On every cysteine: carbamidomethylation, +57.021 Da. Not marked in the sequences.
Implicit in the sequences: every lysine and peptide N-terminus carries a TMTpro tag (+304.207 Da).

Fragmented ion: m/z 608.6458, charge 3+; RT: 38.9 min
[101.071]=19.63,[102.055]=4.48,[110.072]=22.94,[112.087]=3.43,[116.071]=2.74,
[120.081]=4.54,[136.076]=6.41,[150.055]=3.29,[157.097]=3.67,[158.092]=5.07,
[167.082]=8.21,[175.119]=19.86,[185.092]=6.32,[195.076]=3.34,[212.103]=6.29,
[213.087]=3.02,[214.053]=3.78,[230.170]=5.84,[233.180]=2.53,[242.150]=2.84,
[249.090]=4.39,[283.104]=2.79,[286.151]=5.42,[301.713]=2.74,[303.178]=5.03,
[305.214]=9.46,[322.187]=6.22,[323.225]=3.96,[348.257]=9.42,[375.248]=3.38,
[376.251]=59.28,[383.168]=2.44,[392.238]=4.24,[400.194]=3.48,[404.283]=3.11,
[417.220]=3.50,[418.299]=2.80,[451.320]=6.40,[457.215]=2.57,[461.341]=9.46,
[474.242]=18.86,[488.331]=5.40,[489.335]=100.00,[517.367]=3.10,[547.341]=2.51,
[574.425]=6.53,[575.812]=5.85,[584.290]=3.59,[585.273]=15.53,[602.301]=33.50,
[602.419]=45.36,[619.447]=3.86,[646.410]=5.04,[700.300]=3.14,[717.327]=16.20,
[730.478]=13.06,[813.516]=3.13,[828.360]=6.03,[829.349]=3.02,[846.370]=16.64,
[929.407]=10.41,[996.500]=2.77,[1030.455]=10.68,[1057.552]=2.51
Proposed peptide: ALLQTM(ox)EDQGNQR
Match confidence: firm
Alternatives: -
PTMs: oxidation on M6 | Bonds covered: 11 of 12 | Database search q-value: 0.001 | Protein match: Importin-5 (IPO5, O00410) | Residues: 445-457 | Organism: Homo sapiens | Peptide ends: one end was not made by the enzyme | Stretches of unproven order: T5-M6
Ions assigned:
b2 489.335
b1 376.251
b3 602.419
y5 602.301
y1 175.119
imm(Q) 101.071
y4 474.242
y7 846.370
y6 717.327
y5-17 585.273
b4 730.478
y9-64 1030.455
y8-64 929.407
intact tag 305.214
a2 461.341
a1 348.257
a3 574.425
y7-18 828.360
y2-17 286.151
y1-17 158.092
y2 303.178
imm(E) 102.055
int TM(ox) 249.090
y3 417.220
y3-17 400.194
imm(R-17) 112.087
y6-17 700.300
b5-18 813.516
y7-17 829.349
int LQ 242.150
y4-17 457.215

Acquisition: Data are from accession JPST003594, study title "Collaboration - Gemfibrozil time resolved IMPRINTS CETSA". Source organism: Homo sapiens. The sample: strain: PC3; fraction: 8. Digested with trypsin. Acquisition: HCD on Q Exactive.